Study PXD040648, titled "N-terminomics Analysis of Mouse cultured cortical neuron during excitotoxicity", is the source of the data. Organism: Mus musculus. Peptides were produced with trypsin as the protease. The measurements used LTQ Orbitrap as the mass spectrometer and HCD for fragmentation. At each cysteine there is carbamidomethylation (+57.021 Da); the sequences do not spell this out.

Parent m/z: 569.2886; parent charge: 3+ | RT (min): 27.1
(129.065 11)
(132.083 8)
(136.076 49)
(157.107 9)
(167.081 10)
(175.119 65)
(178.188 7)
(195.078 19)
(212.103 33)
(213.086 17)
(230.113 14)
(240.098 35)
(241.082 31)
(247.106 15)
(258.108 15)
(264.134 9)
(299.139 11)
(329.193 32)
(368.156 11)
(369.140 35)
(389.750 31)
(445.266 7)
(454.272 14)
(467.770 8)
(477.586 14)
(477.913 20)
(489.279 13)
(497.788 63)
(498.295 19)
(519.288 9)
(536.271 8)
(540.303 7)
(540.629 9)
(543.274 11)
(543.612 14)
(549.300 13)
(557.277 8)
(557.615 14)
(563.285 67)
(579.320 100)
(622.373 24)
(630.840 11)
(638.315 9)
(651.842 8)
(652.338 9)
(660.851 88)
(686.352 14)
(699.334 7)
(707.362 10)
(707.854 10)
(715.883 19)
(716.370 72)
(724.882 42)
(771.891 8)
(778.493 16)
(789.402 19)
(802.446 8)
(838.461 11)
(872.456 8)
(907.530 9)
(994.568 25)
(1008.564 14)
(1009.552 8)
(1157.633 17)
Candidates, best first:
#1 QEQYYSEK[Dimethyl]YQK[Dimethyl]R [probable, 90%]
Modifications: dimethylation on K8 and dimethylation on K11; Chemical formula: C77H116N20O24; Error: -1.9 ppm; Matched intensity: 66%; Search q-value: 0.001; Residues the ladder does not order: Y9-K11
Fragment ions: 175.119 y_1+; 622.373 y_4+; 778.493 y_5+; 389.750 y_5++; 907.530 y_6+; 454.272 y_6++; 994.568 y_7+; 497.788 y_7++; 1157.633 y_8+; 579.320 y_8++; 660.851 y_9++; 724.882 y_10++; 789.402 y_11++; 258.108 b_2+; 157.107 y_1-H2O+; 445.266 y_6-H2O++; 489.279 y_7-NH3++; 651.842 y_9-H2O++; 652.338 y_9-NH3++; 716.370 y_10-NH3++; 240.098 b_2-H2O+; 241.082 b_2-NH3+; 368.156 b_3-H2O+; 369.140 b_3-NH3+; 230.113 a_2+; 563.285 precursor-H2O+++; 536.271 int YSEK[Dimethyl]; 136.076 imm. Y